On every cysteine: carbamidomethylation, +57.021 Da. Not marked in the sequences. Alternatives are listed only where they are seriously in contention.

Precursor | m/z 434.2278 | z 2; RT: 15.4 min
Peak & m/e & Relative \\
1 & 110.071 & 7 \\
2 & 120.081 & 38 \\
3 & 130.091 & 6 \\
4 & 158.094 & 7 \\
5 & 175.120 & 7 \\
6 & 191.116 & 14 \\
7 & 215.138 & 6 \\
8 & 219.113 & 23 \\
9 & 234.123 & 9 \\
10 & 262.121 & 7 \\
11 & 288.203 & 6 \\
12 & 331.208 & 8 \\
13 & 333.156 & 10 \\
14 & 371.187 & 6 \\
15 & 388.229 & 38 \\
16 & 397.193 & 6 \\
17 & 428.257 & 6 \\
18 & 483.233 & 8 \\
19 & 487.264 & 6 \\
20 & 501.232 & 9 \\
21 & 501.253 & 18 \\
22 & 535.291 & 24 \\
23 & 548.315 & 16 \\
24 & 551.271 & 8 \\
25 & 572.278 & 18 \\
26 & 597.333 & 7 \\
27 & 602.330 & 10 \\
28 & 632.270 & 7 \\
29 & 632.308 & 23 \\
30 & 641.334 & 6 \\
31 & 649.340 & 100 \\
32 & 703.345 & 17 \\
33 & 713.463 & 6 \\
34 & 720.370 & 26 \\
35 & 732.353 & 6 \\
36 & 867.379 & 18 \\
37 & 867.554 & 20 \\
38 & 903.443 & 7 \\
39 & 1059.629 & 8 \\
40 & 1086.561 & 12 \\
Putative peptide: FANFGGVR 99%
Calculated monoisotopic mass: 866.4399 Da
Precursor mass error: +1.3 ppm
Share of listed intensity explained: 57%
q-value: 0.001
Measured neutral mass: 866.441 Da
Order taken from the database: G6-V7
Peak labels:
y(1) +R 175.120
y(3) +GV 331.208
y(4) +G 388.229
y(5) +F 535.291
y(6) +N 649.340
y(7) +A 720.370
b(2) +FA 219.113
b(3) +N 333.156
y(1)-NH3 158.094
y(6)-NH3 632.308
y(7)-NH3 703.345
a(2) 191.116
Imm-F 120.081

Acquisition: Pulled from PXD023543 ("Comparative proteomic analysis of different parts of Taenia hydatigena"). Sample origin: Taenia hydatigena. Cyst parts ground in liquid nitrogen with protease inhibitors, centrifuged, filtered; SDS-PAGE, gel bands in-gel digested; nanoLC-MS/MS on LTQ Orbitrap Velos, DDA top 8, HCD; Mascot search against Taenia solium database, iBAQ label-free quantification. The sample was digested using trypsin.